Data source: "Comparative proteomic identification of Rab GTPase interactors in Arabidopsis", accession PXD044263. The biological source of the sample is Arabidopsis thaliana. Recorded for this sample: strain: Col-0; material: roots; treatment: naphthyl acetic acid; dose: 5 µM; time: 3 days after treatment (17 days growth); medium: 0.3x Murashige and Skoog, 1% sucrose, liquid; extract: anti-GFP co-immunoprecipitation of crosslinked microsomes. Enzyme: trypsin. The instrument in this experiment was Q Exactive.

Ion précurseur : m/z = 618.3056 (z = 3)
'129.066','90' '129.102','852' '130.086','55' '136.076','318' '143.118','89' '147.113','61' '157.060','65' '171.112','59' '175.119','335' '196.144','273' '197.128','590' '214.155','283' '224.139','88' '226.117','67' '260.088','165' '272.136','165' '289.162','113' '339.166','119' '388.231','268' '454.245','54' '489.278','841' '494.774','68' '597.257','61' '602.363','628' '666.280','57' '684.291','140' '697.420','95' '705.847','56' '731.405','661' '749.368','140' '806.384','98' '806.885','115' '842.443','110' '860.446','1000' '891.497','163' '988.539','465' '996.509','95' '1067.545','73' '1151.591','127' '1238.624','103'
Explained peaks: y1 at 175.119 | y2 at 289.162 | y3 at 388.231 | y4 at 489.278 | y5 at 602.363 | y6 at 731.405 | y7 at 860.446 | y8 at 988.539 | y8 2+ at 494.774 | y11 2+ at 705.847 | y12 2+ at 749.368 | y13 2+ at 806.384 | y2-NH3 at 272.136 | y7-H2O at 842.443 | b2-H2O at 224.139 | b3-NH3 at 339.166 | b5-H2O at 597.257 | b6-H2O at 684.291 | a2 at 214.155 | int. SD(cam) at 260.088 | imm Y at 136.076 | y13 2+ 13C at 806.885
Call: QLNSD(cam)SYKEELTVNR (more likely than not, 75%)
Neutral mass: 1851.895 Da